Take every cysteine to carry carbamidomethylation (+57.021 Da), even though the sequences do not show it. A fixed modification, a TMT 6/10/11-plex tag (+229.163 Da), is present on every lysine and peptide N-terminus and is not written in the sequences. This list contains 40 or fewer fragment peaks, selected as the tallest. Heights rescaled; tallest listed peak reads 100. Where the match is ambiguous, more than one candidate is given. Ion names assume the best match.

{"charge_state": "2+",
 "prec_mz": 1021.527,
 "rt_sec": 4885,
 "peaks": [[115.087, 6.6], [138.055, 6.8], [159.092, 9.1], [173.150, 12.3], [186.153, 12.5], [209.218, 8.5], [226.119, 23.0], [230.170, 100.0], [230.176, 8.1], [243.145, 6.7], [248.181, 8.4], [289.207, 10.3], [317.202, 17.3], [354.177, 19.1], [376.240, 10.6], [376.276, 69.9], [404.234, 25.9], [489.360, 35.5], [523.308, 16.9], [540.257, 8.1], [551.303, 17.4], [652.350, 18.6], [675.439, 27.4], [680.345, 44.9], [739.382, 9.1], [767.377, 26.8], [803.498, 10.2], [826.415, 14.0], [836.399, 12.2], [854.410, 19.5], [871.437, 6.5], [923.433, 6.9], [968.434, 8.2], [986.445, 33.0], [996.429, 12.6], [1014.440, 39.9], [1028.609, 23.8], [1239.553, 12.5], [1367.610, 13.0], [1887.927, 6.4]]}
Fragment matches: 376.276 (y1 +K); 489.360 (y2 +I); 675.439 (y3 +W); 803.498 (y4 +Q); 1028.609 (y6 +PQ); 317.202 (b1 +S); 404.234 (b2 +S); 551.303 (b3 +F); 680.345 (b4 +E); 767.377 (b5 +S); 854.410 (b6 +S); 1014.440 (b7 +C); 1239.553 (b9 +PQ); 1367.610 (b10 +Q); 836.399 (b6-18); 996.429 (b7-18); 289.207 (a1); 376.240 (a2); 523.308 (a3); 652.350 (a4); 739.382 (a5); 826.415 (a6); 986.445 (a7); 226.119 (int. PQ); 354.177 (int. PQQ); 540.257 (int. PQQW); 159.092 (imm W); 230.170 (cleaved tag)
Assignment: SSFESSCPQQWIK
Confidence in the match: secure
Alternatives: none in contention
Mods: only the fixed ones
Molecular formula: C85[13C]8H142N20[15N]2O27S
Bond coverage: 11 of 12
Residues the ladder does not order: P8-Q9

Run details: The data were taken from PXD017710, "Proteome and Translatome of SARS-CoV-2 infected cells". The origin of the sample is Homo sapiens. Recorded for this sample: run type: fraction series; material: cells; fraction: 6. Digestion: trypsin. Mass spectrometer: Q Exactive HF. Fragmentation method: HCD.